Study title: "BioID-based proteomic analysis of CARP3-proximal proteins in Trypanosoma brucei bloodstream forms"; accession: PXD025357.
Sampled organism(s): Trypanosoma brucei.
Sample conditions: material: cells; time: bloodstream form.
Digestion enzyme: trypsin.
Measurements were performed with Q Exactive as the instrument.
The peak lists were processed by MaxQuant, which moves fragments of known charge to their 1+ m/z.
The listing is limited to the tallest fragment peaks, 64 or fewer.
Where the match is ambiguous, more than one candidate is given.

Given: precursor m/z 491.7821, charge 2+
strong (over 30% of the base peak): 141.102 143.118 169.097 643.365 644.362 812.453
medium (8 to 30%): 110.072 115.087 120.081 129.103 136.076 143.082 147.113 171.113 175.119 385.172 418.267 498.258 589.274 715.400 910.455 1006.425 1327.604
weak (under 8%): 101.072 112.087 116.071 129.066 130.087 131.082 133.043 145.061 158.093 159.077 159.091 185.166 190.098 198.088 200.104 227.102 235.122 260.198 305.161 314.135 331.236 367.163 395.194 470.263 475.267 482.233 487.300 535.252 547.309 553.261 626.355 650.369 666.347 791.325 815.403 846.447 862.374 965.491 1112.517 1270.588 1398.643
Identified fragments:
* 147.11 = y1
* 260.20 = y2
* 331.24 = y3
* 418.27 = y4
* 547.31 = y5
* 644.36 = y6
* 715.40 = y7
* 812.45 = y8
* 171.11 = b2
* 129.10 = y1-H2O
* 130.09 = y1-NH3
* 626.36 = y6-H2O
* 143.12 = a2
* 314.14 = int(PES)
* 385.17 = int(APES)
* 395.19 = int(PAPE)
* 498.26 = int(PESAI)
* 553.26 = int(PAPESA)
Top hit: AVPAPESAIK
Probability: 99%
Not ruled out: none in contention
Mods: none; Molecular formula: C44H75N11O14; Precursor error: +0.2 ppm; Intensity explained: 43%; Measured neutral mass: 981.550 Da